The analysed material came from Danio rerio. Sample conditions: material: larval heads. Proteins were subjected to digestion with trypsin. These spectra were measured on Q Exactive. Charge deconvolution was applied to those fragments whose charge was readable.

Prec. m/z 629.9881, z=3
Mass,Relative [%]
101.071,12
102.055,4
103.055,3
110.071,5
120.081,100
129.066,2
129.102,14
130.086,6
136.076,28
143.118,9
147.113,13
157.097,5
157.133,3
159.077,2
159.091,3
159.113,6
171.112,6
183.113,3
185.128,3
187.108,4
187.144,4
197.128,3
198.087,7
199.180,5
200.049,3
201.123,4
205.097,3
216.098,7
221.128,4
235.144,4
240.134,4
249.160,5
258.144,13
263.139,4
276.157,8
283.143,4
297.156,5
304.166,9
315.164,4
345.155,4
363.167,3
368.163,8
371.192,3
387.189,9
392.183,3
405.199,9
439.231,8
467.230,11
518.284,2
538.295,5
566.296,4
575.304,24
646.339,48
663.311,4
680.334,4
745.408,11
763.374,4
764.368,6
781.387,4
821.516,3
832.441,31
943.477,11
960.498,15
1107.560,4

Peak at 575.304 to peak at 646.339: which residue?
Between the peaks lies a gap of 71.035, matching alanine (A), for which the residue mass is 71.037.

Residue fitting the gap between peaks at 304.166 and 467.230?
Peak-to-peak difference 163.064; matches tyrosine (Y), residue mass 163.063.

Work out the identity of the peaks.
{"y1": 147.113, "y2": 276.157, "y3": 405.199, "y4": 518.284, "y5": 575.304, "y6": 646.339, "y7": 745.408, "y8": 832.441, "y9": 960.498, "y10": 1107.560, "b2": 157.097, "b3": 304.166, "b4": 467.230, "b5": 566.296, "b6": 680.334, "b7": 781.387, "y1-NH3": 130.086, "y2-H2O": 258.144, "y3-H2O": 387.189, "y6-NH3++": 315.164, "y9-NH3": 943.477, "b6-NH3": 663.311, "b7-H2O": 763.374, "b7-NH3": 764.368, "a2": 129.102, "a4": 439.231, "int(AG)": 129.066, "int(VA-CO)": 143.118, "int(SV-CO)": 159.113, "int(VA)": 171.112, "int(SV)": 187.108, "int(NT-H2O)": 198.087, "int(GF)": 205.097, "int(NT)": 216.098, "int(YV-CO)": 235.144, "int(YV)": 263.139, "int(NTF-H2O)": 345.155, "int(NTF)": 363.167, "int(GFY)": 368.163, "int(AGLE)": 371.192, "Q immonium": 101.071, "E immonium": 102.055, "F immonium": 120.081, "Y immonium": 136.076}

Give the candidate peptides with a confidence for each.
{"VGFYVNTFQSVAGLEEK": 0.99}

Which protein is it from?
Myc box-dependent-interacting protein 1 (bin1a, A0A8M3B2G2), residues 236 to 252.

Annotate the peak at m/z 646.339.
For m/z 646.339, the assignment is y6: the last 6 residues (AGLEEK), charge 1+.

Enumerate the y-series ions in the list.
y1, y2, y3, y4, y5, y6, y7, y8, y9 and y10.